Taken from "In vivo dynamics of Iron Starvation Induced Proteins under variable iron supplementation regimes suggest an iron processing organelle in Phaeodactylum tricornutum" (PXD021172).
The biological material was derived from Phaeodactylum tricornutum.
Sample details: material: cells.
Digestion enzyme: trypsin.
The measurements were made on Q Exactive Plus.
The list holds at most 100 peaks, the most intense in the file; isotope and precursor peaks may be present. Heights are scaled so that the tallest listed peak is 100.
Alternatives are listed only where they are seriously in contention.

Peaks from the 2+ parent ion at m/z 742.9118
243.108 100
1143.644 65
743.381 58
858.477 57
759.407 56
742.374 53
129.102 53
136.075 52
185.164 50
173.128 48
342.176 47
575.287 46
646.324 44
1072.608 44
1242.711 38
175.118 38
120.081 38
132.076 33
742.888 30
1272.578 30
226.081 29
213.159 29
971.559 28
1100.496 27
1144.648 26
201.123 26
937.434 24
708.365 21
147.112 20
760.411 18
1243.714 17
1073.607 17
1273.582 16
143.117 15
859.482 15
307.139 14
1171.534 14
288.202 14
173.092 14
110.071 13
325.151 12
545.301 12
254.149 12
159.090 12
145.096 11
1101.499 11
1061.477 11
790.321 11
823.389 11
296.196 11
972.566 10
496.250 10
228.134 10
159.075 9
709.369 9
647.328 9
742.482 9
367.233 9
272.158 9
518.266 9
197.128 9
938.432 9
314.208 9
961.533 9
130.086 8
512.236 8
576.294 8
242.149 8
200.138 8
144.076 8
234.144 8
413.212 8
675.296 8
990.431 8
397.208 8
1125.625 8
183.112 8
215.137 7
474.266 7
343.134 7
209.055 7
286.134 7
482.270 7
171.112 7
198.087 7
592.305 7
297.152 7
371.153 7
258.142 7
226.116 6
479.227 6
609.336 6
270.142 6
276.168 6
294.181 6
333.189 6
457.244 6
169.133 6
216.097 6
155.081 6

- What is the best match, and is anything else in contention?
  NQVATLVLAGGQGTR
Confidence: 0.99

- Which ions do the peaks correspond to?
  b2	243.108
y12	1143.644
y9	858.477
y8	759.407
b3	342.176
y6	575.287
y7	646.324
y11	1072.608
y13	1242.711
y1	175.118
b2-NH3	226.081
y10	971.559
y12 isotope	1144.648
y8 isotope	760.411
y13 isotope	1243.714
y11 isotope	1073.607
VA-CO internal	143.117
y9 isotope	859.482
AT internal	173.092
b3-NH3	325.151
VAT-H2O internal	254.149
AT-CO internal	145.096
y10 isotope	972.566
b5-H2O	496.250
QV internal	228.134
GT internal	159.075
y7 isotope	647.328
VAT internal	272.158
y5	518.266
TL-H2O internal	197.128
y6 isotope	576.294
LAG internal	242.149
QV-CO internal	200.138
b4	413.212
y12-H2O	1125.625
TL internal	215.137
VA internal	171.112
b6-H2O	609.336
y2	276.168
y3	333.189
AT-H2O internal	155.081
Probably co-isolated: IVTAYNDYAGEIR/2 at m/z 742.87, with b2 213.159, y2 288.202, b3 314.208, y4 474.266, y5 545.301, y6 708.365, y7 823.389, y8 937.434, y9 1100.496, y10 1171.534, y11 1272.578